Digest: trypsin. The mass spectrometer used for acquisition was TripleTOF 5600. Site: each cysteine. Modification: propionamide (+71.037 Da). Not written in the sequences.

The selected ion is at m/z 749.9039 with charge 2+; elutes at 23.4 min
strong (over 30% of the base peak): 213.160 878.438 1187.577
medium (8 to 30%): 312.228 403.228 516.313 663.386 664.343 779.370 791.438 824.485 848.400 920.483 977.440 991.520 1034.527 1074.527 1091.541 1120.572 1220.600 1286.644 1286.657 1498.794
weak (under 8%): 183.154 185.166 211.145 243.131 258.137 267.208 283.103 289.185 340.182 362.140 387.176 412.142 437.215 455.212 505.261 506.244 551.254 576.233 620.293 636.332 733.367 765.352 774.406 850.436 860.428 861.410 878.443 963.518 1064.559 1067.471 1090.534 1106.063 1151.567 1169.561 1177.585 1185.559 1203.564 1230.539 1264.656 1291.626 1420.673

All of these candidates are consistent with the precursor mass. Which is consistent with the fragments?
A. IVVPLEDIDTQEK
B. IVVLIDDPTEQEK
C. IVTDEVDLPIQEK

It is A, IVVPLEDIDTQEK. Compare the matched b and y ions: 10 for A, 4 for B and 2 for C.

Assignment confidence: firm
Fragment matches: 1187.58 is y10; 213.16 is b2; 1498.79 is precursor; 977.44 is y8; 312.23 is b3; 1286.64 is y11; 848.40 is y7; 1090.53 is y9; 733.37 is y6; 185.17 is a2; 505.26 is y4; 620.29 is y5; 455.21 is int. PLED; 1169.56 is y10-H2O